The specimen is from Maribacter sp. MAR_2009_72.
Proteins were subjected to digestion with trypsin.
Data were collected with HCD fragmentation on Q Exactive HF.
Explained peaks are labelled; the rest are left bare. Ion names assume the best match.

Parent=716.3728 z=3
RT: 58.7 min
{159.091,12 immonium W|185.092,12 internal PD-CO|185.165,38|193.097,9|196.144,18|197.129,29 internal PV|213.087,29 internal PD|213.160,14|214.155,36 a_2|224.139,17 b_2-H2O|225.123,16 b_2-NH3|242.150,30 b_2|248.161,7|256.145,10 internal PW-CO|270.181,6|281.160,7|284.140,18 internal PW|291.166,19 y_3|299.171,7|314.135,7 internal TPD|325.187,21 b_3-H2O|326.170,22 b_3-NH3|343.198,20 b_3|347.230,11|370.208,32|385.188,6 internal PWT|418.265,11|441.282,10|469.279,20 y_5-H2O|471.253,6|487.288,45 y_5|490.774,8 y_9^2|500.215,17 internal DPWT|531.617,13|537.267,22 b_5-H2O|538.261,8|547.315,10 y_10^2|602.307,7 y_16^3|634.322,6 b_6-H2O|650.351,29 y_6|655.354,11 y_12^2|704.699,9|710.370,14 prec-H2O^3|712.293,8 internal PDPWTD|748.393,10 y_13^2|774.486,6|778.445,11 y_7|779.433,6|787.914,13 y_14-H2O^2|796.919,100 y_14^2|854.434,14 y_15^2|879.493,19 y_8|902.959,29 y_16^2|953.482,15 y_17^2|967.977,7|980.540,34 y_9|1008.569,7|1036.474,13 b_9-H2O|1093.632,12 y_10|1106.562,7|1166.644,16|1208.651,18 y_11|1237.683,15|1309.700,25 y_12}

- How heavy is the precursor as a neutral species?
  2146.097 Da, the result of (m/z minus 1.00728) times 3.

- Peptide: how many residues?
  It has 19 residues.

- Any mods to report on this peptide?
  Nope.

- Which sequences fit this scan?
  QLTPDPWTDITTKYPVGSK
ID confidence: firm
Also possible: none close